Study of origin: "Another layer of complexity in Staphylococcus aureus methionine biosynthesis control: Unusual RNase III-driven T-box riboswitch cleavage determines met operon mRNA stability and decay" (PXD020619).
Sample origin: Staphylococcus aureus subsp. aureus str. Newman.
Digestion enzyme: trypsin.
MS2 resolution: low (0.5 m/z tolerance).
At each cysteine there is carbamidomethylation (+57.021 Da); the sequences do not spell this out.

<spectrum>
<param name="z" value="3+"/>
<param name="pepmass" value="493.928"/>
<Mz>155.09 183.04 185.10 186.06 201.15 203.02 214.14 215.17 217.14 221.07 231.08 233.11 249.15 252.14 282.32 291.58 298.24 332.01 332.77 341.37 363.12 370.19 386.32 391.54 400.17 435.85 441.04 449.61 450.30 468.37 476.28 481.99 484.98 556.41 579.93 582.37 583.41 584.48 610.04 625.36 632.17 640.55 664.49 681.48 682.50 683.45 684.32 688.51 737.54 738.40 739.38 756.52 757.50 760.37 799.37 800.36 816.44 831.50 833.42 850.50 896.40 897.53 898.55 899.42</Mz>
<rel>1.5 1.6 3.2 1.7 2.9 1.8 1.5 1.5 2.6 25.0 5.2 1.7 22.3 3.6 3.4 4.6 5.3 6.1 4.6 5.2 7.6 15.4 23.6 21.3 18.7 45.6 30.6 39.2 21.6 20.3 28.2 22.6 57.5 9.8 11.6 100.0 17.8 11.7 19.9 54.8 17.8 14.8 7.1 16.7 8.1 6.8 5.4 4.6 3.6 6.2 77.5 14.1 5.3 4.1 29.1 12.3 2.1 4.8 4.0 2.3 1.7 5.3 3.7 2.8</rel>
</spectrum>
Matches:
1. GGYHNGNVVNGILR[+10.0083]: 99%
Modifications: a heavy SILAC label on R14
Intensity explained: 33%
Backbone bonds with an ion: 6 of 13
Source protein: 16S rRNA (cytosine(967)-C(5))-methyltransferase (NWMN_1127, A0A0H3KCD6)
Protein positions: 108-121
Taxon: Staphylococcus aureus
Assignments:
185.10 y1
298.24 y2
468.37 y4
582.37 y5
681.48 y6
341.37 y6(2+)
476.28 y9(2+)
799.37 b8
400.17 b8(2+)
449.61 b9(2+)
664.49 y6-NH3
583.41 y5 iso1
682.50 y6 iso1
800.36 b8 iso1